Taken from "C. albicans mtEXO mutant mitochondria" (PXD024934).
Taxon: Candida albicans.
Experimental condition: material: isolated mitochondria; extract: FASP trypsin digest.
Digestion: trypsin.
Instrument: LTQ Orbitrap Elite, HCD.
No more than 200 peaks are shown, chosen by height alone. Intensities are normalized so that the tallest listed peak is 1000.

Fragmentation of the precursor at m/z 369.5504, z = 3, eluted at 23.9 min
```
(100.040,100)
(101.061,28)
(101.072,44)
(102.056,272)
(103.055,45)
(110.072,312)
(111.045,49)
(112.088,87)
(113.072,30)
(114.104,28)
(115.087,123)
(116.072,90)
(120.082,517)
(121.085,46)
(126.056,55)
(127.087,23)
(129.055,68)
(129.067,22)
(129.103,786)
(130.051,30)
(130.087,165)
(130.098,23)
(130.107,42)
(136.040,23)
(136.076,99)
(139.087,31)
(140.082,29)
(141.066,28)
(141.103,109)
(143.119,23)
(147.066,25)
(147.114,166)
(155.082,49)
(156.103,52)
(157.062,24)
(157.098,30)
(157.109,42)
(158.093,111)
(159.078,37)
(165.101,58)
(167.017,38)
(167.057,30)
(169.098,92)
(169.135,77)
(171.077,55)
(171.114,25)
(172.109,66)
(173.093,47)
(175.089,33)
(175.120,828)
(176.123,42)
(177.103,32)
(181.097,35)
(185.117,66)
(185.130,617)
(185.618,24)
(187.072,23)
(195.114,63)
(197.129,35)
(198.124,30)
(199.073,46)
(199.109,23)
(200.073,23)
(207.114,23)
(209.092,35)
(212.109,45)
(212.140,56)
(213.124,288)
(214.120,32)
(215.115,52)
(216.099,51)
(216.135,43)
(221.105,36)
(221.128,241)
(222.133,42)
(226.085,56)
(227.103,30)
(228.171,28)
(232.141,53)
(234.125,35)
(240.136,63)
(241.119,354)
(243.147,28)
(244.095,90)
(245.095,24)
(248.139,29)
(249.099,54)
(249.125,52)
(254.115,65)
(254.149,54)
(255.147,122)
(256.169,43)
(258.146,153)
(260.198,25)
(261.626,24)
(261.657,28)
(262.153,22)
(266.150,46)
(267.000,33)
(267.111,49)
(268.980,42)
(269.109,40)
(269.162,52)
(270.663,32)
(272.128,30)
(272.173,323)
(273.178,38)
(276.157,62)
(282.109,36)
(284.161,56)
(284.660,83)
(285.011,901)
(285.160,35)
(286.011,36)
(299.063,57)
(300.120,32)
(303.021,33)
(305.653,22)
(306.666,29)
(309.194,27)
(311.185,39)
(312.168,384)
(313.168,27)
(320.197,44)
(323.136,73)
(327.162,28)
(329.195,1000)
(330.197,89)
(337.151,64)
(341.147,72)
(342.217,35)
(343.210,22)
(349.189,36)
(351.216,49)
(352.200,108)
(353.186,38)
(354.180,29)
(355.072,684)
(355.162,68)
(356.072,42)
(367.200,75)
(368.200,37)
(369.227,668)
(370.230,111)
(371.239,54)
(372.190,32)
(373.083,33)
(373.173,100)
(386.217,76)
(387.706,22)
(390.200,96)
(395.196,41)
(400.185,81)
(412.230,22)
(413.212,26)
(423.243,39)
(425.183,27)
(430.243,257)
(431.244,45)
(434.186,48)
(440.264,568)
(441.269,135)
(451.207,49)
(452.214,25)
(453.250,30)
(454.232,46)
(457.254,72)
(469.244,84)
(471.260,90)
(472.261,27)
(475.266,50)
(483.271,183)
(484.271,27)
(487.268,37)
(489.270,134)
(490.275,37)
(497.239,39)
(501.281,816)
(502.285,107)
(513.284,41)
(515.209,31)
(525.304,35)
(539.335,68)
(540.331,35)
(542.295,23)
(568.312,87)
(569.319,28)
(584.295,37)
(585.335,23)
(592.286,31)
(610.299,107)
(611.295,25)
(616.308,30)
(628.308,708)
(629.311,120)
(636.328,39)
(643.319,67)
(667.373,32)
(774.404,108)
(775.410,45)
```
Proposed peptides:
1) VKNEPVAPPR	99%
Modifications: none | Molecular formula: C49H83N15O14 | Matched intensity: 17% | Bond coverage: 8 of 9 | Source protein: Calnexin (CAALFM_C404090CA, A0A1D8PM03) | Species: Candida albicans
Labelled peaks: immonium E = 102.06, immonium R-NH3 = 112.09, y1-H2O = 157.11, y1-NH3 = 158.09, y1 = 175.12, y1 iso1 = 176.12, y3^2 = 185.12, y3^2 iso1 = 185.62, b2 = 228.17, y2-NH3 = 255.15, y5-NH3^2 = 261.66, y2 = 272.17, y2 iso1 = 273.18, b5^2 = 284.66, b5^2 iso1 = 285.16, b3 = 342.22, y3-H2O = 351.22, y3-NH3 = 352.20, y4 = 440.26, y4 iso1 = 441.27, b4-H2O = 453.25, b4-NH3 = 454.23, b4 = 471.26, b4 iso1 = 472.26, y5 = 539.34, b5 = 568.31, b5 iso1 = 569.32